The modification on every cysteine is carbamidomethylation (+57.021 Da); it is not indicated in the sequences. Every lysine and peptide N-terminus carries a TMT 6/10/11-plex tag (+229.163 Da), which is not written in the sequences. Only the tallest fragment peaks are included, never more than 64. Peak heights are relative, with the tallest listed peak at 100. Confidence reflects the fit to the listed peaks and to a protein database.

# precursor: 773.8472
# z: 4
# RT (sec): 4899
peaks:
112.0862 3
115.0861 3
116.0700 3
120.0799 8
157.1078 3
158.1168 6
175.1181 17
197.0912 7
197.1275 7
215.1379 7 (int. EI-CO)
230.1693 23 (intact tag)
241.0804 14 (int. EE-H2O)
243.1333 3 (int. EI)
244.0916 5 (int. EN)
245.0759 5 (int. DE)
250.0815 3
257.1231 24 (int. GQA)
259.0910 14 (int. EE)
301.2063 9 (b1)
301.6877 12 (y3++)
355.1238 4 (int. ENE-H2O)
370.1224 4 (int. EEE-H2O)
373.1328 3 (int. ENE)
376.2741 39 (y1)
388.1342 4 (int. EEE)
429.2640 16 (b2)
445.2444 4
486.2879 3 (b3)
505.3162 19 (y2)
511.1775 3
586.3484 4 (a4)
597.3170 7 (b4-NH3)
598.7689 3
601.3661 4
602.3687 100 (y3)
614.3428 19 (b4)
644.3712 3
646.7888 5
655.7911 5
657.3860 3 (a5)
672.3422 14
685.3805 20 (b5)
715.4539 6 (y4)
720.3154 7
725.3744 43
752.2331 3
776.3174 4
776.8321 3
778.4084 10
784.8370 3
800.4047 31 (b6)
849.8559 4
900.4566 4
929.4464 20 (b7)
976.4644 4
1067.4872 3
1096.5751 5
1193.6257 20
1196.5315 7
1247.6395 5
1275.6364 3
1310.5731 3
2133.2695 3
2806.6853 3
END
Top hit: AQGQADES(ph)S(ph)ENEEEEIELIPEK [very high]
Modified residues: phosphorylation on S8 and phosphorylation on S9
Formula: C117[13C]8H202N28[15N]2O56P2
Precursor error: +1.0 ppm
Matched intensity: 64%
Backbone bonds with an ion: 11 of 21
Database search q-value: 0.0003
Taxon: Homo sapiens
Precursor neutral mass: 3091.360 Da
Order not fixed by the main ion series: S8-L18

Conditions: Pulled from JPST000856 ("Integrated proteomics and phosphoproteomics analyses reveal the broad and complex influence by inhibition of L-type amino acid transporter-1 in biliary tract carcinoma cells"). Species sampled: Homo sapiens. Sample details: strain: KKU-213; material: biliary tract cancer cells; extract: IMAC phosphopeptide enrichment. The proteins underwent trypsin digestion. Mass spectrometer used: Q Exactive.